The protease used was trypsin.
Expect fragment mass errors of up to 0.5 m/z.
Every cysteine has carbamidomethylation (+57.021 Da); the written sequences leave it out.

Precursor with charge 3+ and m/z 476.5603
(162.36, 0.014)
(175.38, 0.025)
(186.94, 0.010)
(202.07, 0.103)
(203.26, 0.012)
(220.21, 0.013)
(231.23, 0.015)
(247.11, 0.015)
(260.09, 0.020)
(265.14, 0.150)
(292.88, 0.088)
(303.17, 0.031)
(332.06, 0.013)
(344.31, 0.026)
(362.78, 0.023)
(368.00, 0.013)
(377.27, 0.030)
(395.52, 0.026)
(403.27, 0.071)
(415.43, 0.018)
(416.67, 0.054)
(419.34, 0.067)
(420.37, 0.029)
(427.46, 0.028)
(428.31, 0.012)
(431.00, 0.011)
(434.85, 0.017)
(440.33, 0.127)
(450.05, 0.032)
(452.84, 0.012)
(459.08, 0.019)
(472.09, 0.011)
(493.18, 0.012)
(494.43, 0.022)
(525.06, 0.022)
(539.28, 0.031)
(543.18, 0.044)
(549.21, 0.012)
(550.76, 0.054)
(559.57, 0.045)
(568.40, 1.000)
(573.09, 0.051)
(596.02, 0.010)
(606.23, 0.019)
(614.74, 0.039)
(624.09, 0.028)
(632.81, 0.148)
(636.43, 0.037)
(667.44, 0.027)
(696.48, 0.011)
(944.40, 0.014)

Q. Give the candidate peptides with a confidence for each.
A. YESDEHKVHQR
Est. probability: 99%

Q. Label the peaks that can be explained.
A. y2+ (303.17); y3+ (440.33); y4+ (539.28); y5+ (667.44); y8++ (525.06); y9++ (568.40); y10++ (632.81); b2+ (292.88); a2+ (265.14)

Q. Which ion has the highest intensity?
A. At m/z 568.40 the ion is y9++, which denotes the last 9 residues (SDEHKVHQR), charge 2+.

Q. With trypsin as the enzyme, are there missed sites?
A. Yes; the enzyme missed 1, after K7.

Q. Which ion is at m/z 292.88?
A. You are looking at b2+ at m/z 292.88, which corresponds to the first 2 residues (YE), charge 1+.

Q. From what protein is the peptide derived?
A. Silent chromatin protein ESC1 (ESC1, Q03661), residues 339 to 349.